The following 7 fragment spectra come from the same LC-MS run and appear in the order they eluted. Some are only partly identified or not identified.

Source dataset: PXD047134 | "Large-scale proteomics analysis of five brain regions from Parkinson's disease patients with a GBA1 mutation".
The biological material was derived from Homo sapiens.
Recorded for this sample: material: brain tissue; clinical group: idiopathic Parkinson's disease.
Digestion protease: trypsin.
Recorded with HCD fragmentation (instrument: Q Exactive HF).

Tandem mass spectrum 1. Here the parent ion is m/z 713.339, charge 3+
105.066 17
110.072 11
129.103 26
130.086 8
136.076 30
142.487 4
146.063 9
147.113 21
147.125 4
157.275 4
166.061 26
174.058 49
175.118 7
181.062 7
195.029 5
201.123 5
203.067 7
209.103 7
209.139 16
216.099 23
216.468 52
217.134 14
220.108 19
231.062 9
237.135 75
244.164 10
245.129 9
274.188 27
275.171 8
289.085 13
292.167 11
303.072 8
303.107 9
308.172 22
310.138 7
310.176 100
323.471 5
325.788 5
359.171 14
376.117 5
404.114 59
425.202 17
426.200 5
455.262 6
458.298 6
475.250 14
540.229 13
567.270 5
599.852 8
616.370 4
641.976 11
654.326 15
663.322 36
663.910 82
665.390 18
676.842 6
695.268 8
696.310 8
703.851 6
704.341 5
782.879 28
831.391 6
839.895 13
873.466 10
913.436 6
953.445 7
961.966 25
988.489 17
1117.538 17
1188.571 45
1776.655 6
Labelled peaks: 175.118: y1, 274.188: y2, 654.326: y5, 676.842: y12++, 782.879: y14++, 839.895: y15++, 913.436: y16++, 961.966: y17++, 216.099: b2, 831.391: y15-NH3++, 953.445: y17-NH3++, 110.072: imm H
Hits:
1. SQPFNPDAAQANKN(+0.98)HQDVR	60%
2. SQPFNPDAAQAN(+0.98)KNHQDVR	25%
The peaks do not settle the modification site.
Source protein: Rap guanine nucleotide exchange factor 4 (RAPGEF4, Q8WZA2) | Observed mass: 2136.995 Da

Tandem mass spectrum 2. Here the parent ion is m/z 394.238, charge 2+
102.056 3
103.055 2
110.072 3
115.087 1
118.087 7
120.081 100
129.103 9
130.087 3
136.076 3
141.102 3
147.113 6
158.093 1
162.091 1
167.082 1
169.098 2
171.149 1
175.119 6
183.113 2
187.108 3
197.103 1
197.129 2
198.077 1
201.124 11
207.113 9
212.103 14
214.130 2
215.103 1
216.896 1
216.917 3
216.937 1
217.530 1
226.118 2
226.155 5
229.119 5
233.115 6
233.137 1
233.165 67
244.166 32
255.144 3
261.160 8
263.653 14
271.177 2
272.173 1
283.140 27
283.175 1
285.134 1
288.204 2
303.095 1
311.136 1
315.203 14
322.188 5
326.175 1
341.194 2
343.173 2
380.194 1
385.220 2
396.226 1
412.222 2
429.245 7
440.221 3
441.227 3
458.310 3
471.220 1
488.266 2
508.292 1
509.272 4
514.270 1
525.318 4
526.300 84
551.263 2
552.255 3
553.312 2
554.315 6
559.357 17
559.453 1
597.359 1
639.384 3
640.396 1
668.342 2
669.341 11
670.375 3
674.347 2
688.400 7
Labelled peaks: 175.119: y1, 288.204: y2, 458.310: y4, 559.357: y5, 688.400: y6, 229.119: b2, 158.093: y1-NH3, 271.177: y2-NH3, 201.124: a2, 102.056: imm E
Hits:
1. VETGILR	80%
Observed mass: 786.461 Da

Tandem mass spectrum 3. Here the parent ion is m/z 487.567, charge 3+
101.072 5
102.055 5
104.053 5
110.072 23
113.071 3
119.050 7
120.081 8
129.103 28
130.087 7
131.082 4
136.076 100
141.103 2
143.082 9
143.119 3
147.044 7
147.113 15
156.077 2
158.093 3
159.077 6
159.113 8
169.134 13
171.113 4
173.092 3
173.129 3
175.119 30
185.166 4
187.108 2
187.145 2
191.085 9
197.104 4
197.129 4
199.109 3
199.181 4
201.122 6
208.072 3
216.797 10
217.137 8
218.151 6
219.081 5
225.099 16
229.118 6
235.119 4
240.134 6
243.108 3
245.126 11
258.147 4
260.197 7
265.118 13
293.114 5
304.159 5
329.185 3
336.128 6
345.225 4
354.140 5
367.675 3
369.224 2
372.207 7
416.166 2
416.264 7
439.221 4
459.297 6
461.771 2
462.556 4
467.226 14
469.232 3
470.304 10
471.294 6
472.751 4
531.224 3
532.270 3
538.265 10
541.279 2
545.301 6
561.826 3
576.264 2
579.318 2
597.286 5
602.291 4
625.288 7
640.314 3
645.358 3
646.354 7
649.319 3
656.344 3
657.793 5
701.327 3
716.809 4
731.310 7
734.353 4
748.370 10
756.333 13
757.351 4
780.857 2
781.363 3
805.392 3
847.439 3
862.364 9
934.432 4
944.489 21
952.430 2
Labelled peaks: 147.113: y1, 218.151: y2, 459.297: y4, 645.358: y6, 748.370: y7, 847.439: y8, 944.489: y9, 472.751: y9++, 541.279: y10++, 649.319: y12++, 293.114: b2, 657.793: b12++, 129.103: y1-H2O, 130.087: y1-NH3, 201.122: y2-NH3, 329.185: y3-NH3, 532.270: y10-H2O++, 640.314: y12-H2O++, 265.118: a2, 354.140: internal-ESH, 101.072: imm Q, 102.055: imm E, 110.072: imm H, 136.076: imm Y
Hits:
1. YESHPVCADLQAK	99%
Formula: C63H97N17O21S | Bond coverage: 10 of 12 | Source protein: MICOS complex subunit MIC19 (CHCHD3, Q9NX63) | Observed mass: 1459.679 Da | Stretches of unproven order: A8-D9, L10-Q11

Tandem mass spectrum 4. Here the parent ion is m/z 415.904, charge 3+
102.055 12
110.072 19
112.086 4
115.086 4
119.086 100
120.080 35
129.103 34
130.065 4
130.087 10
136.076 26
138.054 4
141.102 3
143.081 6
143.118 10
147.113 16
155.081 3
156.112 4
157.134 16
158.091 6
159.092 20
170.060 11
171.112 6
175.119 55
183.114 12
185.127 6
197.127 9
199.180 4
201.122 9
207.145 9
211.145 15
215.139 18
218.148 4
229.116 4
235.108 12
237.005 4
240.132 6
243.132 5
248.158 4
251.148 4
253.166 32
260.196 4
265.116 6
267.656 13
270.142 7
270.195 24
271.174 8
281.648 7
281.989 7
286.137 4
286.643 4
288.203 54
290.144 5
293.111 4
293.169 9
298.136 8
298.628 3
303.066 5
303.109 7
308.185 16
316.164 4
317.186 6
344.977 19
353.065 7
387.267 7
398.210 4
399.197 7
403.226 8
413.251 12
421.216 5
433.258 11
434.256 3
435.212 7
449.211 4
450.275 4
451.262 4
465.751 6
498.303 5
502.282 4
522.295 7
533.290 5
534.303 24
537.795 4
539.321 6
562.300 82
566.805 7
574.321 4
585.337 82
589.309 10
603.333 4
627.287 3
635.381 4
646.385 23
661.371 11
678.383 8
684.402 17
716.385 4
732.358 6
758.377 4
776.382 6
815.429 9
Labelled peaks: 175.119: y1, 288.203: y2, 387.267: y3, 585.337: y5, 293.169: y5++, 684.402: y6, 566.805: y9++, 270.195: b2, 433.258: b3, 562.300: b4, 281.648: b4++, 661.371: b5, 758.377: b6, 158.091: y1-NH3, 271.174: y2-NH3, 253.166: b2-NH3, 421.216: b7-H2O++, 534.303: a4, 102.055: imm E, 112.086: imm R-NH3, 136.076: imm Y
Hits:
1. LRYEVD(-18.01)TVLR	55%
2. LRYEVDT(-18.01)VLR	30%
The peaks do not settle the modification site.
Source protein: Brevican core protein (BCAN, Q96GW7) | Observed mass: 1244.690 Da

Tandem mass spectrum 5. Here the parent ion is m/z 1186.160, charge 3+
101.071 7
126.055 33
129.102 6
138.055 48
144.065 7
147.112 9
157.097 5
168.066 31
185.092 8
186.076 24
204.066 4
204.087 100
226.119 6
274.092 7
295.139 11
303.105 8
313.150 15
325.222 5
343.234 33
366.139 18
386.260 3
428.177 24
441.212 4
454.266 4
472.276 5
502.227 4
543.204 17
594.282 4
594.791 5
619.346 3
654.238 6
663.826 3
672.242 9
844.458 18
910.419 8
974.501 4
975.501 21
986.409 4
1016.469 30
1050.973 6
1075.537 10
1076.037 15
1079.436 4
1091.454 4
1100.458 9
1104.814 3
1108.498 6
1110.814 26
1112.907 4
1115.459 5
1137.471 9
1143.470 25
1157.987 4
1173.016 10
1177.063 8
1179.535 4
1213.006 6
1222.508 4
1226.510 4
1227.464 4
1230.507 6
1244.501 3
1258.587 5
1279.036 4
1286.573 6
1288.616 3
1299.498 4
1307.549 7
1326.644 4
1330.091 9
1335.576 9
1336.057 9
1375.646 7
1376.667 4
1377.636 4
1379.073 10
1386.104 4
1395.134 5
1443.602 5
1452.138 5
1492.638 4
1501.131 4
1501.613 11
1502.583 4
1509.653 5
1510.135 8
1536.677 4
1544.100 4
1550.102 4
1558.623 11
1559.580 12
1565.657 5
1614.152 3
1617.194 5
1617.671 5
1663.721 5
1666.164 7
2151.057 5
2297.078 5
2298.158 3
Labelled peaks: 147.112: y1, 343.234: y3, 472.276: y4, 619.346: y5, 844.458: y7, 975.501: y8, 594.282: y10++, 1288.616: y11, 1375.646: y12, 1663.721: y15, 910.419: y16++, 1016.469: y18++, 1335.576: y24++, 1379.073: y25++, 1443.602: y26++, 1501.131: y27++, 1558.623: y28++, 1666.164: y30++, 1143.470: y31+++, 226.119: b3, 313.150: b4, 441.212: b5, 129.102: y1-H2O, 325.222: y3-H2O, 454.266: y4-H2O, 1050.973: y19-H3PO4++, 1091.454: y19-NH3++, 1108.498: y20-H3PO4++, 1173.016: y21-H3PO4++, 1213.006: y21-H2O++, 1286.573: y24-H3PO4++, 1330.091: y25-H3PO4++, 1452.138: y27-H3PO4++, 1509.653: y28-H3PO4++, 1550.102: y28-NH3++, 1614.152: y29-NH3++, 1617.194: y30-H3PO4++, 295.139: b4-H2O, 654.238: b7-NH3, 101.071: a2, 428.177: internal-PSQD, 502.227: internal-PQFE, 543.204: internal-PSQDD, 672.242: internal-PSQDDE
Hits:
1. GAPSQDDESGGIEDS(+79.97)PDRGAC(+57.02)STPDMPQFEPVK	98%
Formula: C142H219N40O61PS2 | Bond coverage: 20 of 32 | Source protein: Band 4.1-like protein 1 (EPB41L1, Q9H4G0) | Observed mass: 3555.458 Da | Stretches of unproven order: G1-A2, G10-S15, P16-D17, G19-C21, P24-D25, P27-Q28, P31-V32

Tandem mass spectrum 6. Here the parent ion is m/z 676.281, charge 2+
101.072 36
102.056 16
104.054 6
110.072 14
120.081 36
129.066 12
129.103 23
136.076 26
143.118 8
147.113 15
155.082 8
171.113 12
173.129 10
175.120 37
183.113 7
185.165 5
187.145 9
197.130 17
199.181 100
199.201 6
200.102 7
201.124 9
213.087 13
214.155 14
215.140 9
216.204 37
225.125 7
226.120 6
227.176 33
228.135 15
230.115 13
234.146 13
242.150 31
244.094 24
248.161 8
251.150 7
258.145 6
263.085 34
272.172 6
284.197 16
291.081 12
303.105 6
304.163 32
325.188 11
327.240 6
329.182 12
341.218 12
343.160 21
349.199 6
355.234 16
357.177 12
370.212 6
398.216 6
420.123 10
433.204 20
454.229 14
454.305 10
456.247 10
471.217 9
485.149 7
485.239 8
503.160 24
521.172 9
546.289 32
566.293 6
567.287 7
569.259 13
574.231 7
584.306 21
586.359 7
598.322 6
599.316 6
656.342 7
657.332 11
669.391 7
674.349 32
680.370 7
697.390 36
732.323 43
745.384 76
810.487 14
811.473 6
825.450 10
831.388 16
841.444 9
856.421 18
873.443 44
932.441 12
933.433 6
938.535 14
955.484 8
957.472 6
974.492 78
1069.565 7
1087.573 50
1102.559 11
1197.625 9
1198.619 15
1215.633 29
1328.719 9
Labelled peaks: 147.113: y1, 234.146: y2, 454.229: y4, 569.259: y5, 732.323: y6, 831.388: y7, 932.441: y8, 291.081: b2, 420.123: b3, 521.172: b4, 129.103: y1-H2O, 503.160: b4-H2O, 263.085: a2, 102.056: imm E, 120.081: imm F, 136.076: imm Y
Hits:
1. C(+39.99)FETVYDGYSK	75%
Observed mass: 1350.547 Da

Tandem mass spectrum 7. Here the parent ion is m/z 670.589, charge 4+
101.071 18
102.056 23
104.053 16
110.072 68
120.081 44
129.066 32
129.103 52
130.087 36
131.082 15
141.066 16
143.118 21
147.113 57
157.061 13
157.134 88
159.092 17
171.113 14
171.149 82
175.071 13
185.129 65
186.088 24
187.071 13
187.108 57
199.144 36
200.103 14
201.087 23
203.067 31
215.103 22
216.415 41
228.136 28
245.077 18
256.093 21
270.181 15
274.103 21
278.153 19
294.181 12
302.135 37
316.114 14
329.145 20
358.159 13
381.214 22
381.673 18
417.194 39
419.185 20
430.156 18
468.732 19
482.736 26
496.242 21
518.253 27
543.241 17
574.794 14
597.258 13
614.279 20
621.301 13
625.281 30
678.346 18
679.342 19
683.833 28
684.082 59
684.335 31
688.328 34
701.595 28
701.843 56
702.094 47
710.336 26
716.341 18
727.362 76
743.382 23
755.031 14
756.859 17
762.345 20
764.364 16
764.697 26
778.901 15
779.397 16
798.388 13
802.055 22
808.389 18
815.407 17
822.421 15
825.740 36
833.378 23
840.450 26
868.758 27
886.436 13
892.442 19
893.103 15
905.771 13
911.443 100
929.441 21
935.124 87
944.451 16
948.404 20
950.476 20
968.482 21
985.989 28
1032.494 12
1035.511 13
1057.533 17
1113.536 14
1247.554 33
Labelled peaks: 147.113: y1, 278.153: y2, 678.346: y6, 815.407: y7, 944.451: y8, 1057.533: y9, 716.341: y12++, 822.421: y14++, 199.144: b2, 270.181: b3, 482.736: b9++, 518.253: b10++, 574.794: b11++, 129.103: y1-H2O, 130.087: y1-NH3, 798.388: y7-NH3, 171.149: a2, 256.093: internal-ESG-H2O, 274.103: internal-ESG, 302.135: internal-TEA, 102.056: imm E, 104.053: imm M, 110.072: imm H, 120.081: imm F, 159.092: imm W
Hits:
1. VVAFHESGHALVGWMLEHTEAVMK selected as M+1	99%
Formula: C121H184N32O33S2 | Bond coverage: 12 of 23 | Source protein: Mitochondrial inner membrane m-AAA protease component paraplegin (SPG7, Q9UQ90) | Observed mass: 2678.327 Da (M+1 peak) | Stretches of unproven order: F4-H9, G13-M15, T19-V22